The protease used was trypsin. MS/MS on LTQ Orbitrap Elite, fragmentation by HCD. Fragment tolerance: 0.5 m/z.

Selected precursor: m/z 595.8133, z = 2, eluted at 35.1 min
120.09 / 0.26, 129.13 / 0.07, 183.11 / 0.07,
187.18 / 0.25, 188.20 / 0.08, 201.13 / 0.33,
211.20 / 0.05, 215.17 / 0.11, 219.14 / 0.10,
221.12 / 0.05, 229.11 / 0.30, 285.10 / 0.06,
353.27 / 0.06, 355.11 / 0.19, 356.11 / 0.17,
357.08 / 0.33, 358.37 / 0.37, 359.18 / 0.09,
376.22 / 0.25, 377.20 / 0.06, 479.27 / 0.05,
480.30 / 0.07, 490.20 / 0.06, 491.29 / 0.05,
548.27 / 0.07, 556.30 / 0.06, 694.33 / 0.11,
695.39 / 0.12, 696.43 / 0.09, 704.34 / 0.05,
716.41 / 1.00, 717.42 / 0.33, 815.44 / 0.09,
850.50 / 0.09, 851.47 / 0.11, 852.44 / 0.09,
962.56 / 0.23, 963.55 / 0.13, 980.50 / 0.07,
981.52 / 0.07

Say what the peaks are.
y4 (491.29) | y5 +G (548.27) | y7 +PA (716.41) | y8 +V (815.44) | y9 +F (962.56) | b2 +EV (229.11) | b3 +F (376.22) | y1-H2O (129.13) | y2-NH3 (187.18) | b2-H2O (211.20) | a2 (201.13) | Imm-F (120.09) | b3+i (377.20) | y7+i (717.42) | y9+i (963.55)

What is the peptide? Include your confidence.
EVFVPAGWTGK (confident)

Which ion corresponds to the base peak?
The ion y7 accounts for m/z 716.41: the last 7 residues (PAGWTGK), charge 1+.

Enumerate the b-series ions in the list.
b2 and b3.

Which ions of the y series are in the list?
y4, y5, y7, y8 and y9.

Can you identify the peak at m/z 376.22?
m/z 376.22 is assigned as b3, that is, the first 3 residues (EVF), charge 1+.